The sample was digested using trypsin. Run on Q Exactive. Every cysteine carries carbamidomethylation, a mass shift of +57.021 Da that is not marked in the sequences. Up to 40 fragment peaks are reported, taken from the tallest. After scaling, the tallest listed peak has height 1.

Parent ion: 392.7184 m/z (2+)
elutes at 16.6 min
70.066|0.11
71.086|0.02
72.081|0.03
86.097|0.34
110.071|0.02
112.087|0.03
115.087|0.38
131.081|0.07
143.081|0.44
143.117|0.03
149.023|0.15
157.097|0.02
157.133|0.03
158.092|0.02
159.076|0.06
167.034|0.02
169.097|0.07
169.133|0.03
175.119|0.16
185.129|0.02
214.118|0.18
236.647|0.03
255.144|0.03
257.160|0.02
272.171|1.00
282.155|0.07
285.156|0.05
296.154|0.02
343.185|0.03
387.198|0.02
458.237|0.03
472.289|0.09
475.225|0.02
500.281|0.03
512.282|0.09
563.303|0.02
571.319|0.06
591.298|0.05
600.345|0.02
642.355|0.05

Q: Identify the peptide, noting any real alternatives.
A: AAAAIDPR (confident)

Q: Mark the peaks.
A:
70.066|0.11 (imm P)
71.086|0.02 (?)
72.081|0.03 (?)
86.097|0.34 (imm L/I)
110.071|0.02 (?)
112.087|0.03 (imm R-NH3)
115.087|0.38 (a2)
131.081|0.07 (?)
143.081|0.44 (b2)
143.117|0.03 (?)
149.023|0.15 (?)
157.097|0.02 (?)
157.133|0.03 (int. AI-CO)
158.092|0.02 (y1-NH3)
159.076|0.06 (?)
167.034|0.02 (?)
169.097|0.07 (?)
169.133|0.03 (?)
175.119|0.16 (y1)
185.129|0.02 (int. AI)
214.118|0.18 (b3)
236.647|0.03 (?)
255.144|0.03 (y2-NH3)
257.160|0.02 (a4)
272.171|1.00 (y2)
282.155|0.07 (?)
285.156|0.05 (b4)
296.154|0.02 (?)
343.185|0.03 (?)
387.198|0.02 (y3)
458.237|0.03 (?)
472.289|0.09 (?)
475.225|0.02 (?)
500.281|0.03 (y4)
512.282|0.09 (?)
563.303|0.02 (?)
571.319|0.06 (y5)
591.298|0.05 (?)
600.345|0.02 (?)
642.355|0.05 (y6)

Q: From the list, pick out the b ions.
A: b2, b3 and b4.